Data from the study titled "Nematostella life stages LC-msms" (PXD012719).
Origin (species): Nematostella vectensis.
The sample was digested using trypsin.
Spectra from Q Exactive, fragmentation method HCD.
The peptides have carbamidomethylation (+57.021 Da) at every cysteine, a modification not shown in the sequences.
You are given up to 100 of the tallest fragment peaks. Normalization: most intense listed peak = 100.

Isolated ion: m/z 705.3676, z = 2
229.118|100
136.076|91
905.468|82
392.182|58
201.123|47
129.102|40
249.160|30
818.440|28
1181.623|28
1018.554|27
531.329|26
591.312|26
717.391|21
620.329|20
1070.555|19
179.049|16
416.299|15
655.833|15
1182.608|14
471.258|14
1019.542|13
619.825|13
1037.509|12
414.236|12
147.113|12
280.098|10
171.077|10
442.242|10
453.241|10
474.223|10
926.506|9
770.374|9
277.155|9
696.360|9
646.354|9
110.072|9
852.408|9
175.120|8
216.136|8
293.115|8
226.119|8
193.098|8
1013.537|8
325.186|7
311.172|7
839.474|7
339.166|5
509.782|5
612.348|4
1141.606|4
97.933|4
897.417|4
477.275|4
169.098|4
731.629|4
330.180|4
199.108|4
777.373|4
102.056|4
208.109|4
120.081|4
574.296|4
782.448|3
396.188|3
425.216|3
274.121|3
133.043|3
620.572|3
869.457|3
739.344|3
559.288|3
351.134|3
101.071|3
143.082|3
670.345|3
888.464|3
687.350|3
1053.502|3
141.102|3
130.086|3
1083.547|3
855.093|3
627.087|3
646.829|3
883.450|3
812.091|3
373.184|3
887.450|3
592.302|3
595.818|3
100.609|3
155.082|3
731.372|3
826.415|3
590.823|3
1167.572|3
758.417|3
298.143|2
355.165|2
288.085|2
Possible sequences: {"VEYLSTADDRLK": "99%"}
PTMs: none; Elemental formula: C61H100N16O22; Intensity explained: 63%; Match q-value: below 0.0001; Taxon: Nematostella vectensis; Observed mass: 1408.721 Da; Order not shown by the fragments: R10-L11
Identified fragments: 147.113 = y1+; 416.299 = y3+; 531.329 = y4+; 646.354 = y5+; 717.391 = y6+; 818.440 = y7+; 905.468 = y8+; 453.241 = y8++; 1018.554 = y9+; 509.782 = y9++; 1181.623 = y10+; 591.312 = y10++; 655.833 = y11++; 229.118 = b2+; 392.182 = b3+; 592.302 = b5+; 129.102 = y1-H2O+; 130.086 = y1-NH3+; 887.450 = y8-H2O+; 646.829 = y11-H2O++; 574.296 = b5-H2O+; 201.123 = a2+; 696.360 = parent-H2O++; 249.160 = internal YL-CO; 277.155 = internal YL; 293.115 = internal EY; 102.056 = imm(E); 136.076 = imm(Y)